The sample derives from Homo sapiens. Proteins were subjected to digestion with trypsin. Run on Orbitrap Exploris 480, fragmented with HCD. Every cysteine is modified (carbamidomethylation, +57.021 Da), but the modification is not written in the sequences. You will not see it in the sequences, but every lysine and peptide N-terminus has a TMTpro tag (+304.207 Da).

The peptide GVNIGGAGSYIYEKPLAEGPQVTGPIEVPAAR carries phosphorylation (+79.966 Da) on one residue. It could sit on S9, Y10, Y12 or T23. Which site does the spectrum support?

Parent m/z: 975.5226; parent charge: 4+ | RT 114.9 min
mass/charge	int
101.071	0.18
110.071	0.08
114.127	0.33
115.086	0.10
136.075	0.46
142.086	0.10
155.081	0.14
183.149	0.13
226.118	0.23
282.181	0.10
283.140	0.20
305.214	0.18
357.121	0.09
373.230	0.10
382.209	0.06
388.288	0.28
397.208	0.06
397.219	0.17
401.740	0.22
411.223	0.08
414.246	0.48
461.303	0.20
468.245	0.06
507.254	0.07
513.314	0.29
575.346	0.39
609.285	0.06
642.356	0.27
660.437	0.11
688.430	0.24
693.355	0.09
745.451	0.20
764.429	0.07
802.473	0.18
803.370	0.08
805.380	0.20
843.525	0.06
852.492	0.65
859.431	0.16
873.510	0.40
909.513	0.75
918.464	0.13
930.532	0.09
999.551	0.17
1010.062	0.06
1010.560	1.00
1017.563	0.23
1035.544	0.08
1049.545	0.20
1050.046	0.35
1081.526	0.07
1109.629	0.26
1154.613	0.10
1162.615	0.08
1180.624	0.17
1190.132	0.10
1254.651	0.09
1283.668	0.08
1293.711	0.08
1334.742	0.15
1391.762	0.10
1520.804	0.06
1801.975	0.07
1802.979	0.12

Modification site Y12, peptide GVNIGGAGSYIY(+79.97)EKPLAEGPQVTGPIEVPAAR. A fit to b10 at 1180.624 and b11 at 1293.711 is obtained with Y12 and not with Y10. The assignment to Y12 agrees with b9 at 1017.563, b10 at 1180.624 and b11 at 1293.711, while the assignment to S9 does not. y10 at 1010.560, b14++ at 1049.545 and y11 at 1109.629 can be explained by Y12 but not by T23.

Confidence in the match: almost certain
Marked peaks: 101.071 (imm(Q)) | 136.075 (imm(Y)) | 155.081 (GP internal) | 226.118 (PQ internal) | 282.181 (PLA internal) | 283.140 (GPQ internal) | 305.214 (intact tag) | 357.121 (IY(+79.97) internal) | 382.209 (GPQV internal) | 397.208 (GPIE internal) | 397.219 (y4-NH3) | 411.223 (PLAE internal) | 414.246 (y4) | 461.303 (b2) | 468.245 (PLAEG internal) | 513.314 (y5) | 575.346 (b3) | 642.356 (y6) | 660.437 (a4) | 688.430 (b4) | 745.451 (b5) | 802.473 (b6) | 805.380 (Y(+79.97)EK internal) | 852.492 (y8) | 873.510 (b7) | 909.513 (y9) | 918.464 (IY(+79.97)EK internal) | 930.532 (b8) | 999.551 (b9-H2O) | 1010.560 (y10) | 1017.563 (b9) | 1049.545 (b14++) | 1050.046 (b14++ 13C) | 1109.629 (y11) | 1154.613 (b16++) | 1162.615 (b10-H2O) | 1180.624 (b10) | 1190.132 (b17++) | 1254.651 (b18++) | 1293.711 (b11) | 1334.742 (y13) | 1391.762 (y14) | 1520.804 (y15) | 1801.975 (y18) | 1802.979 (y18 13C)